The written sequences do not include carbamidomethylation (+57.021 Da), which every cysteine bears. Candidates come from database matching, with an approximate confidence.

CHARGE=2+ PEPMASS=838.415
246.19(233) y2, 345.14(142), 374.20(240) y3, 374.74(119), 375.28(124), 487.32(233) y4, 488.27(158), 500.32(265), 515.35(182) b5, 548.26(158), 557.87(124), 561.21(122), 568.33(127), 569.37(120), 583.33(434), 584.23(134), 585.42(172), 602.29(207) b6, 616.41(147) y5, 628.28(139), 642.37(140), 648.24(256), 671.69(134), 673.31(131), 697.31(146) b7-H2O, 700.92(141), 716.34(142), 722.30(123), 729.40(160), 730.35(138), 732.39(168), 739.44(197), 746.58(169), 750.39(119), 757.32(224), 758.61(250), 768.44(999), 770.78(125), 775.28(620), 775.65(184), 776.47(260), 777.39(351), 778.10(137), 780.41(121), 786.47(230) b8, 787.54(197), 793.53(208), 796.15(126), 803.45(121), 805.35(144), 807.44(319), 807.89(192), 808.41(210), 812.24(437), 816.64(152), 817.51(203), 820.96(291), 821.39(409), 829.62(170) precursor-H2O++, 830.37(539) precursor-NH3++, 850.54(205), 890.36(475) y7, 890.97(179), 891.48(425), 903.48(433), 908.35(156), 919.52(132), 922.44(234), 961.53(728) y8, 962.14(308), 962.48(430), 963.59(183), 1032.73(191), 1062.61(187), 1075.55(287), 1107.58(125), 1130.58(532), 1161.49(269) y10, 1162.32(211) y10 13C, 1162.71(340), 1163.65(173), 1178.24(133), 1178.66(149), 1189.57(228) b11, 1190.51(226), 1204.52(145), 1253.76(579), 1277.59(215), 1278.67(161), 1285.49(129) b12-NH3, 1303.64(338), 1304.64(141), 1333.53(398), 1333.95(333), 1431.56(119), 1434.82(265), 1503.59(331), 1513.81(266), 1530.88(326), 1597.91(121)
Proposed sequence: ISAQDSLANCEIQVK
Confidence: 0.99
Chemical formula: C69H118N20O26S; Calculated mass: 1674.8247 Da; Intensity explained: 18%; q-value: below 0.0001; Neutral mass: 1674.815 Da; Order not shown by the fragments: I1-D5, N9-C10, V14-K15

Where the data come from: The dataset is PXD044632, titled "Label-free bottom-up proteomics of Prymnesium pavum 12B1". The biological source of the sample is Prymnesium parvum. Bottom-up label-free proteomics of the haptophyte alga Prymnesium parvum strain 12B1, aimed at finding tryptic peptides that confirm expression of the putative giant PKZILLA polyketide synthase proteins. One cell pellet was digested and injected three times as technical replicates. The sample: strain: 12B1; material: lyophilized cell pellet; extract: tryptic peptides (urea/SDS lysate). For digestion, trypsin was used. Fragmentation: CID; instrument: Orbitrap Fusion. Low-resolution MS/MS; allow 0.5 m/z on fragment masses.